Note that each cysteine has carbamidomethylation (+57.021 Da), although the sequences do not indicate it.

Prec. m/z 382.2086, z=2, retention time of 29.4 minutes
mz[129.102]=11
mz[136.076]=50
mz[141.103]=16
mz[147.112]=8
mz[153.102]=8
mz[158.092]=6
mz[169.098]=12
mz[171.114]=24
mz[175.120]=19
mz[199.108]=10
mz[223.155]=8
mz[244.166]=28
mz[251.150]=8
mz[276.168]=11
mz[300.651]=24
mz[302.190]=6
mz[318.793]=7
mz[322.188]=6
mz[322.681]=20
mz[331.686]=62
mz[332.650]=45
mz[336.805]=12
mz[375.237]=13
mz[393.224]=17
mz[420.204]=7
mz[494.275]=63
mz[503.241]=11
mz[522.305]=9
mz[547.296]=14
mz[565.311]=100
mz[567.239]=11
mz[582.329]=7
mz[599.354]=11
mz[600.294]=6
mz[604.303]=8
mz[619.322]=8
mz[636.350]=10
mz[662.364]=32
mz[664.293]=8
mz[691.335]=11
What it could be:
#1 TPATAFR - secure
Molecular formula: C34H54N10O10 | Bonds covered: 6 of 6 | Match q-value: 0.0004 | Protein's organism: Mus musculus | Order taken from the database: none
Annotation: {"y5": 565.311, "y4": 494.275, "y6^2+": 331.686, "y6": 662.364, "a2": 171.114, "y6-H2O^2+": 322.681, "y1": 175.120, "y3": 393.224, "internal PA-CO": 141.103, "y5-H2O": 547.296, "internal PA": 169.098, "b2": 199.108, "y2": 322.188, "y1-NH3": 158.092}

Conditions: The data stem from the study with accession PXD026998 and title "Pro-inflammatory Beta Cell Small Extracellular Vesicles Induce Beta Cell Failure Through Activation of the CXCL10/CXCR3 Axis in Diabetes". organism=Mus musculus. Conditions of this sample: strain: MIN6; material: small extracellular vesicles from beta cells. Digestion protease: trypsin. Peptides were fragmented with HCD and the spectra were recorded on Orbitrap Fusion Lumos.